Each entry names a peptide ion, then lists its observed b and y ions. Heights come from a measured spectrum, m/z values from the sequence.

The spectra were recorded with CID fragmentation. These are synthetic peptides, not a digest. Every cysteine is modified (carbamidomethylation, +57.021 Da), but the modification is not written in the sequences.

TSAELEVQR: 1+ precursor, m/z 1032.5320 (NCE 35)
mass 303.1775; intensity 1.6; annotation y2
mass 389.1667; intensity 3.4; annotation b4
mass 402.2459; intensity 37.7; annotation y3
mass 502.2508; intensity 3.7; annotation b5
mass 531.2885; intensity 4.1; annotation y4
mass 631.2933; intensity 9.7; annotation b6
mass 644.3726; intensity 100.0; annotation y5
mass 730.3618; intensity 9.5; annotation b7
mass 773.4152; intensity 5.9; annotation y6
mass 844.4523; intensity 12.6; annotation y7
mass 858.4203; intensity 2.7; annotation b8
mass 931.4843; intensity 6.4; annotation y8

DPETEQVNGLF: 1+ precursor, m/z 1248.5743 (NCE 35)
mass 443.1772; intensity 1.1; annotation b4
mass 450.2347; intensity 0.7; annotation y4
mass 549.3031; intensity 0.6; annotation y5
mass 572.2198; intensity 2.2; annotation b5
mass 677.3617; intensity 2.8; annotation y6
mass 700.2784; intensity 10.2; annotation b6
mass 799.3469; intensity 33.9; annotation b7
mass 806.4043; intensity 1.1; annotation y7
mass 907.4520; intensity 1.8; annotation y8
mass 913.3898; intensity 11.0; annotation b8
mass 970.4113; intensity 12.5; annotation b9
mass 1036.4945; intensity 0.6; annotation y9
mass 1083.4952; intensity 100.0; annotation b10
mass 1133.5474; intensity 1.8; annotation y10

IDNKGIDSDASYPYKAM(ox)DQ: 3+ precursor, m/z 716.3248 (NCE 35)
mass 229.1183; intensity 0.5; annotation b2
mass 262.1034; intensity 2.6; annotation y2
mass 321.1845; intensity 0.3; annotation b6++
mass 343.1612; intensity 0.7; annotation b3
mass 386.1707; intensity 0.3; annotation y6++
mass 409.1388; intensity 1.4; annotation y3
mass 422.2140; intensity 0.4; annotation b8++
mass 434.6971; intensity 43.2; annotation y7++
mass 471.2562; intensity 1.0; annotation b4
mass 479.7274; intensity 3.9; annotation b9++
mass 480.1759; intensity 3.9; annotation y4
mass 515.2460; intensity 3.7; annotation b10++
mass 516.2288; intensity 13.2; annotation y8++
mass 528.2776; intensity 1.2; annotation b5
mass 558.7620; intensity 4.7; annotation b11++
mass 559.7448; intensity 4.2; annotation y9++
mass 608.2708; intensity 6.7; annotation y5
mass 640.2937; intensity 28.0; annotation b12++
mass 652.7768; intensity 2.1; annotation y11++
mass 688.8201; intensity 4.5; annotation b13++
mass 696.2928; intensity 2.4; annotation y12++
mass 756.3887; intensity 4.4; annotation b7
mass 770.3517; intensity 3.3; annotation b14++
mass 771.3342; intensity 6.3; annotation y6
mass 810.3483; intensity 0.3; annotation y14++
mass 834.3992; intensity 5.1; annotation b15++
mass 838.8591; intensity 1.3; annotation y15++
mass 843.4207; intensity 2.1; annotation b8
mass 868.3869; intensity 100.0; annotation y7
mass 943.4355; intensity 34.3; annotation b17++
mass 958.4476; intensity 5.7; annotation b9
mass 959.9280; intensity 12.1; annotation y17++
mass 1000.9489; intensity 37.7; annotation b18++
mass 1017.4415; intensity 4.1; annotation y18++
mass 1029.4847; intensity 3.4; annotation b10
mass 1031.4503; intensity 4.7; annotation y8
mass 1116.5167; intensity 10.7; annotation b11
mass 1118.4823; intensity 3.1; annotation y9
mass 1189.5194; intensity 0.5; annotation y10
mass 1279.5801; intensity 17.4; annotation b12
mass 1304.5464; intensity 0.2; annotation y11
mass 1539.6962; intensity 0.1; annotation b14
mass 1738.8282; intensity 0.1; annotation b16

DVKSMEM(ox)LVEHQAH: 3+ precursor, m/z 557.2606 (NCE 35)
mass 156.0768; intensity 3.8; annotation y1
mass 172.1024; intensity 1.9; annotation b3++
mass 178.0899; intensity 2.2; annotation y3++
mass 215.1026; intensity 18.2; annotation b2
mass 227.1139; intensity 13.0; annotation y2
mass 246.6193; intensity 10.8; annotation y4++
mass 281.1387; intensity 3.7; annotation b5++
mass 311.1406; intensity 6.6; annotation y5++
mass 343.1976; intensity 10.1; annotation b3
mass 355.1725; intensity 14.1; annotation y3
mass 360.6748; intensity 15.5; annotation y6++
mass 417.2169; intensity 15.5; annotation y7++
mass 419.1777; intensity 12.0; annotation b7++
mass 430.2296; intensity 11.7; annotation b4
mass 475.7197; intensity 28.9; annotation b8++
mass 490.7346; intensity 36.1; annotation y8++
mass 492.2314; intensity 61.3; annotation y4
mass 525.2539; intensity 100.0; annotation b9++
mass 561.2701; intensity 6.4; annotation b5
mass 621.2739; intensity 58.7; annotation y5
mass 658.3047; intensity 26.9; annotation b11++
mass 664.2921; intensity 92.6; annotation y11++
mass 690.3127; intensity 26.5; annotation b6
mass 720.3423; intensity 57.5; annotation y6
mass 722.3340; intensity 29.4; annotation b12++
mass 728.3396; intensity 50.5; annotation y12++
mass 757.8525; intensity 65.6; annotation b13++
mass 777.8738; intensity 6.4; annotation y13++
mass 833.4265; intensity 15.7; annotation y7
mass 837.3481; intensity 16.9; annotation b7
mass 950.4322; intensity 15.9; annotation b8
mass 980.4619; intensity 1.2; annotation y8
mass 1049.5006; intensity 2.7; annotation b9
mass 1109.5044; intensity 1.0; annotation y9
mass 1178.5432; intensity 2.6; annotation b10

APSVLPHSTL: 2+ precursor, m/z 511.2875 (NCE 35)
mass 169.0972; intensity 9.8; annotation b2
mass 233.1496; intensity 4.4; annotation y2
mass 256.1292; intensity 5.2; annotation b3
mass 320.1816; intensity 3.5; annotation y3
mass 334.1923; intensity 9.8; annotation y6++
mass 351.7003; intensity 3.1; annotation b7++
mass 355.1976; intensity 11.8; annotation b4
mass 395.2163; intensity 4.9; annotation b8++
mass 427.2425; intensity 12.6; annotation y8++
mass 445.7402; intensity 19.5; annotation b9++
mass 457.2405; intensity 9.3; annotation y4
mass 468.2816; intensity 35.5; annotation b5
mass 475.7689; intensity 100.0; annotation y9++
mass 554.2933; intensity 79.1; annotation y5
mass 565.3344; intensity 1.5; annotation b6
mass 667.3774; intensity 51.8; annotation y6
mass 702.3933; intensity 10.3; annotation b7
mass 766.4457; intensity 12.2; annotation y7
mass 789.4254; intensity 4.5; annotation b8
mass 853.4778; intensity 40.3; annotation y8
mass 890.4730; intensity 4.1; annotation b9
mass 950.5306; intensity 1.3; annotation y9